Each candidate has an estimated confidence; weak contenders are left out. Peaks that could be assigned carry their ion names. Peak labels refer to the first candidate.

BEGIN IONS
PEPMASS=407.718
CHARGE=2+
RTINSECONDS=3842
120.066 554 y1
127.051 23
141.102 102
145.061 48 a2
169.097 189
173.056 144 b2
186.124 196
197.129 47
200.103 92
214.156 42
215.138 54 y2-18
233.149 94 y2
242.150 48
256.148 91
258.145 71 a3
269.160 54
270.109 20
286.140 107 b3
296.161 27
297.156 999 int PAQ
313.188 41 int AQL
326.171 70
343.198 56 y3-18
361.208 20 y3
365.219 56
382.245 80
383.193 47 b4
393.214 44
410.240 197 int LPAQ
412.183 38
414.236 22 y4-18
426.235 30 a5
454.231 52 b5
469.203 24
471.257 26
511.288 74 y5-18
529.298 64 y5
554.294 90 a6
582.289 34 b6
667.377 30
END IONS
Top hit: DGLPAQLT
Confidence in the match: very strong
Could also be: none found
Theoretical neutral mass: 813.4232 Da; Matched intensity: 68%; Backbone bonds with an ion: 6 of 7; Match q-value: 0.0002; Measured neutral mass: 813.421 Da; Order not shown by the fragments: D1-G2

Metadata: Enzyme used for proteolysis: Asp-N. The fragmentation method was HCD, and the measurements were made on Orbitrap Exploris 480.